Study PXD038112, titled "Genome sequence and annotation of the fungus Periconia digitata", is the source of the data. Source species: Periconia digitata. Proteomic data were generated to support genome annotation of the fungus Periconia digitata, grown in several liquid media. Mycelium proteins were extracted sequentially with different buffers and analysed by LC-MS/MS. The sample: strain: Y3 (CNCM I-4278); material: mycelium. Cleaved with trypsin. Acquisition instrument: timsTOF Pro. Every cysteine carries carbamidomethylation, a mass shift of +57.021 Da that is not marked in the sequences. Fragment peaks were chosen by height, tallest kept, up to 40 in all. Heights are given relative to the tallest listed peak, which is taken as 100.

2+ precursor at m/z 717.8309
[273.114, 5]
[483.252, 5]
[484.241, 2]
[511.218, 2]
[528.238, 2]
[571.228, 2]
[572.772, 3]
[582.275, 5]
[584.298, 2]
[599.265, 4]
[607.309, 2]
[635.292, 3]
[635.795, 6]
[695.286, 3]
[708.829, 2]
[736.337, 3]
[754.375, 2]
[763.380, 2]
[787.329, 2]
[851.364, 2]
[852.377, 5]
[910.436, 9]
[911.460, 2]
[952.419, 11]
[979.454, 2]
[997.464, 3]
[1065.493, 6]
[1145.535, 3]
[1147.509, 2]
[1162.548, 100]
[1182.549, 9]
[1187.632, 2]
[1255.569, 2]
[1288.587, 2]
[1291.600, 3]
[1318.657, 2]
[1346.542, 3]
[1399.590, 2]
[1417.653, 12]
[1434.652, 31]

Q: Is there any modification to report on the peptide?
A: No.

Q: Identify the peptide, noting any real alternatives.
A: SGQPLTDAHFQSF
Posterior probability: 0.99
Other possibilities: -

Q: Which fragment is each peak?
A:
528.24: y4
736.34: y6 +AH
851.36: y7 +D
952.42: y8 +T
1065.49: y9 +L
1162.55: y10 +P
273.11: b3 +SGQ
483.25: b5 +PL
584.30: b6 +T
1182.55: b11
635.29: b12²⁺ +S
511.22: y4-NH3
1145.54: y10-NH3
572.77: y10-H2O²⁺
708.83: precursor-H2O²⁺
1434.65: precursor

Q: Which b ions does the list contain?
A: b3, b5, b6, b11 and b12.

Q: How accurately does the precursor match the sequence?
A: The m/z should be 717.8360 in theory, so the error is -7.2 ppm.